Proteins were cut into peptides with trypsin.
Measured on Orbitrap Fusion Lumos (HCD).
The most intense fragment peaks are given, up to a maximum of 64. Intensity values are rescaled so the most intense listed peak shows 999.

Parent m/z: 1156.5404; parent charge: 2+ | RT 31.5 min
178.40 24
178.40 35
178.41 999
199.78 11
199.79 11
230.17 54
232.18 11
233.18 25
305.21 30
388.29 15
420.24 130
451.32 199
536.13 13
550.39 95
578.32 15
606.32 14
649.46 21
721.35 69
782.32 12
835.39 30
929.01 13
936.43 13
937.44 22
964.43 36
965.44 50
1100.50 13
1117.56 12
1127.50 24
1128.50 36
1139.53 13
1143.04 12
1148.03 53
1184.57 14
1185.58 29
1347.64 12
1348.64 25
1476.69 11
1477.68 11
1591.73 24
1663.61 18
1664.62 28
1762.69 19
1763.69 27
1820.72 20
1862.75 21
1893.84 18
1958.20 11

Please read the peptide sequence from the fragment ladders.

The neutral mass of the precursor (m/z 1156.5404, 2+) is 2311.066 Da.

For the y series, read from the C-terminus and start from water plus a proton (19.018):
y1 451.32: +432.30 = K(+304.21)
y2 550.39: +99.07 = V
y3 649.46: +99.07 = V
y? 1477.68: +828.22 = a stretch that the mass alone does not identify
y? 1591.73: +114.05 = N
The whole peptide (MH+) lies 720.34 above the last y ion, matching a stretch that the mass alone does not identify

The b-ion series, read from the N-terminus, with a start of 1.007 (one proton):
b1 420.24: +419.23 = D with the terminal +304.21
b2 606.32: +186.08 = W
b3 721.35: +115.03 = D
b4 835.39: +114.04 = N
b5 964.43: +129.04 = E
b6 1127.50: +163.07 = Y
b? 1762.69: +635.19 = a stretch that the mass alone does not identify
Step from the last b ion to MH+ less water: 531.37 = a gap (could be K(+304.21) + V, in either order)

From b 1127.50, y 649.46 and the neutral mass: 536.12 = a stretch that the mass alone does not identify

What the steps support is (+304.21)-DWDNEY<536.12>VVK(+304.21); they leave the rest open.

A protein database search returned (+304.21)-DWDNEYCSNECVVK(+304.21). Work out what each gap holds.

CSNEC accounts for the 536.12 gap (calc. 536.136).
Calculated mass 2311.075 Da; observed 2311.066 Da.

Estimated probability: 0.99
Ions assigned: 451.32 y1+, 550.39 y2+, 649.46 y3+, 1477.68 y10+, 1591.73 y11+, 420.24 b1+, 606.32 b2+, 721.35 b3+, 835.39 b4+, 964.43 b5+, 1127.50 b6+, 1762.69 b12+, 578.32 a2+, 936.43 a5+, 1148.03 parent-NH3++, 305.21 tag ion, 1763.69 b12+ M+1